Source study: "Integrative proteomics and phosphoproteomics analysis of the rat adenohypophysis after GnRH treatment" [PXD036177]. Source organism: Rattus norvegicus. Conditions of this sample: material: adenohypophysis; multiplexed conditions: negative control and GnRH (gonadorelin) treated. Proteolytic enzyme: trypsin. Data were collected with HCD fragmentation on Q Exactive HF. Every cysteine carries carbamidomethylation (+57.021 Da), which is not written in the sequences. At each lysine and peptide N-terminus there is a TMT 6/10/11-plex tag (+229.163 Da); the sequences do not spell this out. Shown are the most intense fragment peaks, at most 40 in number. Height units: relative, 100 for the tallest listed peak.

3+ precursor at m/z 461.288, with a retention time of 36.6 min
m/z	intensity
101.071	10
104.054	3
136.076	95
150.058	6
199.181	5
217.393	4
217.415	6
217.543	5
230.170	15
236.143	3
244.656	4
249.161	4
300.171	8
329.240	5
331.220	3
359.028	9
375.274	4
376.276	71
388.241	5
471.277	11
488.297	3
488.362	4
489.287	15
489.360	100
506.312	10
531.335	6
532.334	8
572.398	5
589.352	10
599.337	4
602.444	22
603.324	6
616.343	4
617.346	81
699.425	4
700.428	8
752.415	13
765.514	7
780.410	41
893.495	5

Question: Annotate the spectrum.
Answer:
ion	m/z
y1+	376.28
y2+	489.36
y3+	602.44
y4+	765.51
b1+	331.22
b2+	388.24
b3+	489.29
b4+	617.35
b5+	780.41
b6+	893.50
b3-H2O+	471.28
b4-H2O+	599.34
a4+	589.35
a5+	752.42
Q immonium	101.07
Y immonium	136.08
whole tag	230.17

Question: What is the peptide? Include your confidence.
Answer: TGTQYLLK
Assignment confidence: 99%
Lower-ranked matches: none in contention

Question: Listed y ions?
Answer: y1, y2, y3 and y4.

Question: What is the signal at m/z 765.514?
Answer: Identity of m/z 765.514: y4+ - the last 4 residues (YLLK), charge 1+.

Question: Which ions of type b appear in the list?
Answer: b1, b2, b3, b4, b5 and b6.